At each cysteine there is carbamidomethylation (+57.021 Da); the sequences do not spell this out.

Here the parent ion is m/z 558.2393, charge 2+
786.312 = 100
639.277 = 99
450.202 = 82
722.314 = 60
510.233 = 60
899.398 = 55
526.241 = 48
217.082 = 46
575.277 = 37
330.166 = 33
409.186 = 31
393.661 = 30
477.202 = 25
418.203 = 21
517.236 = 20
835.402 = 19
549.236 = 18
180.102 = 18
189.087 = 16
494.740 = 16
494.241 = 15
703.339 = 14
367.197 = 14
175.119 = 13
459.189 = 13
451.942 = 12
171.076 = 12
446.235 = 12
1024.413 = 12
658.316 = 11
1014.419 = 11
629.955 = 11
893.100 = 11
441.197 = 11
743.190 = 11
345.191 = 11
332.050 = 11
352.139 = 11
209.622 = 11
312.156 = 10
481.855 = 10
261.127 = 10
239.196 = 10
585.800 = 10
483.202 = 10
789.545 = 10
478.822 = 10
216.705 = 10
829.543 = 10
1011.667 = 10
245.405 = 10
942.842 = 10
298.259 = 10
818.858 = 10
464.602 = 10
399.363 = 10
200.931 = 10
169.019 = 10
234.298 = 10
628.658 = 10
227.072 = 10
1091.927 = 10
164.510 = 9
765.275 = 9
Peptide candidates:
  TDLM[+15.9949]ETSM[+15.9949]R (0.99)
PTMs: oxidation on M4 and oxidation on M8
Error: +0.5 ppm
Matched intensity: 67%
Backbone bonds with an ion: 7 of 8
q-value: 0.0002
Protein match: Aminopeptidase protein (cbdbA861, A0A916KMF8)
Protein's organism: Dehalococcoides mccartyi
Ions assigned:
786.312 = 100 y6
639.277 = 99 y5
450.202 = 82 y7++
722.314 = 60 y6-CH4SO
510.233 = 60 y4
899.398 = 55 y7
526.241 = 48 precursor-CH4SO++
217.082 = 46 b2
575.277 = 37 y5-CH4SO
330.166 = 33 b3
409.186 = 31 y3
393.661 = 30 y6++
477.202 = 25 b4
418.203 = 21 y7-CH4SO++
517.236 = 20 ?
835.402 = 19 y7-CH4SO
549.236 = 18 precursor-H2O++
180.102 = 18 ?
189.087 = 16 a2
494.740 = 16 ?
494.241 = 15 ?
703.339 = 14 ?
367.197 = 14 ?
175.119 = 13 y1
459.189 = 13 b4-H2O
451.942 = 12 ?
171.076 = 12 ?
446.235 = 12 y4-CH4SO
1024.413 = 12 ?
658.316 = 11 ?
1014.419 = 11 y8
629.955 = 11 ?
893.100 = 11 ?
441.197 = 11 y7-H2O++
743.190 = 11 ?
345.191 = 11 y3-CH4SO
332.050 = 11 ?
352.139 = 11 ?
209.622 = 11 ?
312.156 = 10 b3-H2O
481.855 = 10 ?
261.127 = 10 internal LM[+15.9949]
239.196 = 10 ?
585.800 = 10 ?
483.202 = 10 ?
789.545 = 10 ?
478.822 = 10 ?
216.705 = 10 ?
829.543 = 10 ?
1011.667 = 10 ?
245.405 = 10 ?
942.842 = 10 ?
298.259 = 10 ?
818.858 = 10 ?
464.602 = 10 ?
399.363 = 10 ?
200.931 = 10 ?
169.019 = 10 ?
234.298 = 10 ?
628.658 = 10 ?
227.072 = 10 ?
1091.927 = 10 ?
164.510 = 9 ?
765.275 = 9 ?

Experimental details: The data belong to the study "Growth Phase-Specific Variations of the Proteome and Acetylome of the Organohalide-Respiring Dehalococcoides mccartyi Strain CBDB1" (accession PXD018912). Sampled organism(s): Dehalococcoides mccartyi CBDB1. Experimental condition: strain: CBDB1; material: cells; medium: carbonate-buffered synthetic medium with acetate, hydrogen and 1,2,3-trichlorobenzene. The sample was digested using trypsin.